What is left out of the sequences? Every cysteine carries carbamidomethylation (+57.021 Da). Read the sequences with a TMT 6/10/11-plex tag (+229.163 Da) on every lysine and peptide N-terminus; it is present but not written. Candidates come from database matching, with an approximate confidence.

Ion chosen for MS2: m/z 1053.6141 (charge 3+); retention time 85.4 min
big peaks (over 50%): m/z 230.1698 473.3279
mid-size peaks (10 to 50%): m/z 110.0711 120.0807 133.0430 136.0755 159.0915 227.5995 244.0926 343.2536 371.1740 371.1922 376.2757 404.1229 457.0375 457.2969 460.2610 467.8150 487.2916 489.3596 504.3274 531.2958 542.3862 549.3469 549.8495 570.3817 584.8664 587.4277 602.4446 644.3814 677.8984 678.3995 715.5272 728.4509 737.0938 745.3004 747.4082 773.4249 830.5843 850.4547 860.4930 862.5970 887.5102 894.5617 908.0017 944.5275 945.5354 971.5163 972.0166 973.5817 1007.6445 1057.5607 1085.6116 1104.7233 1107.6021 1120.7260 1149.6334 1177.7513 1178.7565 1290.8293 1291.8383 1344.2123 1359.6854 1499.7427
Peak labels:
y1: 376.2757
y2: 489.3596
y3: 602.4446
y4: 715.5272
y5: 862.5970
y7: 1104.7233
b1: 587.4277
b4++: 467.8150
b5++: 549.3469
b6++: 584.8664
b8++: 677.8984
b11++: 850.4547
b13++: 971.5163
internal QLE: 371.1922
internal ADCG: 404.1229
immonium H: 110.0711
immonium F: 120.0807
immonium C(cam): 133.0430
immonium Y: 136.0755
tag ion: 230.1698
b5++ M+1: 549.8495
b13++ M+1: 972.0166
Possible identities: {"KPLHYAADCGQLEILEFLLLK": 0.99}
Monoisotopic mass: 3157.8182 Da | Mass error: +0.7 ppm | Intensity explained: 38% | Observed mass: 3157.820 Da
Probable second peptide in the scan: ETAIELGYLTAEQFDEWVKPK, charge 3, m/z 1052.25; its peaks: b2 460.2610, y2 473.3279, b3 531.2958, b4 644.3814, b5 773.4249, y3 830.5843

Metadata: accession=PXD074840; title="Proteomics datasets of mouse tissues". Source species: Mus musculus. Recorded for this sample: strain: C57BL/6N; sex: male and female mixed in TMT set. The peptides result from digestion with trypsin. Spectra were acquired by HCD fragmentation; the instrument was Orbitrap Exploris 240.